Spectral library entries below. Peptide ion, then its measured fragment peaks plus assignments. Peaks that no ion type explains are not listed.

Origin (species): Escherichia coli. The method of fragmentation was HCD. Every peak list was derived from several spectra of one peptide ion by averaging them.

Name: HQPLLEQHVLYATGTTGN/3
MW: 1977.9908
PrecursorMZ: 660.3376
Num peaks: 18
133.061 757 y1
136.076 230 immonium Y
173.056 554 y2-NH3
190.083 390 y2
211.144 69 internal-PL
248.115 134 b2-H2O
249.098 606 b2-NH3
266.125 999 b2
291.129 182 y3
492.257 513 b8 2+
541.791 464 b9 2+
589.343 69 b5
598.333 467 b10 2+
679.866 271 b11 2+
715.381 197 b12 2+
718.391 203 b6
846.446 197 b7
983.504 73 b8
Assignment confidence: very strong, 99%

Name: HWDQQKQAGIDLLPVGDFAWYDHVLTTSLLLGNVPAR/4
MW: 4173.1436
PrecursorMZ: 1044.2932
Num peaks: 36
324.145 108 b2
343.209 128 y3
369.178 53 internal-PVGD
567.235 57 b4
588.292 55 b10-NH3 2+
596.796 85 b10 2+
613.344 234 y6
645.309 61 b11-H2O 2+
654.311 246 b11 2+
695.287 161 b5
701.849 72 b12-H2O 2+
702.344 115 b12-NH3 2+
710.853 334 b12 2+
726.427 180 y7
758.890 82 b13-NH3 2+
767.394 223 b13 2+
823.390 63 b6
839.511 166 y8
951.458 68 b7
1039.630 90 y10
1137.106 65 y20 2+
1140.674 86 y11
1192.608 53 b10
1223.146 136 y22 2+
1241.724 174 y12
1272.676 79 y23 2+
1312.189 65 y24-H2O 2+
1321.199 999 y24 2+
1354.813 261 y13
1377.750 92 y25 2+
1420.696 64 b12
1453.875 87 y14
1533.787 180 b13
1590.945 100 y15
1705.964 82 y16
1869.023 86 y17
Assignment confidence: very strong, 99%

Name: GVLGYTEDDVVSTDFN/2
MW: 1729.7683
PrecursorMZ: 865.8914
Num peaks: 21
120.081 999 immonium F
129.102 178 a2
133.061 91 y1
136.076 148 immonium Y
157.097 100 b2
263.102 373 y2-NH3
270.181 60 b3
280.129 127 y2
286.103 213 internal-STD-H2O
304.114 283 internal-STD
314.171 86 internal-DVV
327.201 75 b4
330.128 61 internal-DDV
378.130 168 y3-NH3
461.159 81 internal-TEDD
462.270 108 a5
479.179 90 y4-NH3
490.265 85 b5
566.207 168 y5-NH3
950.411 101 b9
1049.475 168 b10
Assignment confidence: very strong, 99%